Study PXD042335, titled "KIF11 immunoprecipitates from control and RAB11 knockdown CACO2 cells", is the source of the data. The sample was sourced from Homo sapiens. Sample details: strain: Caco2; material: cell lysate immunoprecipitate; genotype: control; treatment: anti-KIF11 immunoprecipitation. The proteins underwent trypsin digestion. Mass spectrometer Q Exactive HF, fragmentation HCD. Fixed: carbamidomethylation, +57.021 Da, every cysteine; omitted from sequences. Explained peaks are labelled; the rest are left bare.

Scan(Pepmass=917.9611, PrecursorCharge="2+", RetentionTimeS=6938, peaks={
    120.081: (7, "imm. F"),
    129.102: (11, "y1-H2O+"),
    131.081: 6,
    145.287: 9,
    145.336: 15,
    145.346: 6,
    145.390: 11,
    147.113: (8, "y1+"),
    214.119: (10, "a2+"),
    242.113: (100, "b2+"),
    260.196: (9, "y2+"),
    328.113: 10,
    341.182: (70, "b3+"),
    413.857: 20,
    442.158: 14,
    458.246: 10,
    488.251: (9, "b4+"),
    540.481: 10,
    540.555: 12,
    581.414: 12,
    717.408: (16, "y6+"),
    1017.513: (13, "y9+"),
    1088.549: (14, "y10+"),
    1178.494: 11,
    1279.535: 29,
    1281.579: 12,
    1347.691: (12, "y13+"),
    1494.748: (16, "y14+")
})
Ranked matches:
#1 (+26.02)-SQVFSTAADGQTQVEIK, high, 85%
Calculated monoisotopic mass: 1833.9109 Da; Precursor error: -1.7 ppm; Backbone bonds with an ion: 8 of 16; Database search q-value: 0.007; Source protein: Stress-70 protein, mitochondrial (HSPA9, P38646); Position in protein: 469-485; Residues the ladder does not order: S1-Q2, S5-A7, D9-Q11, T12-E15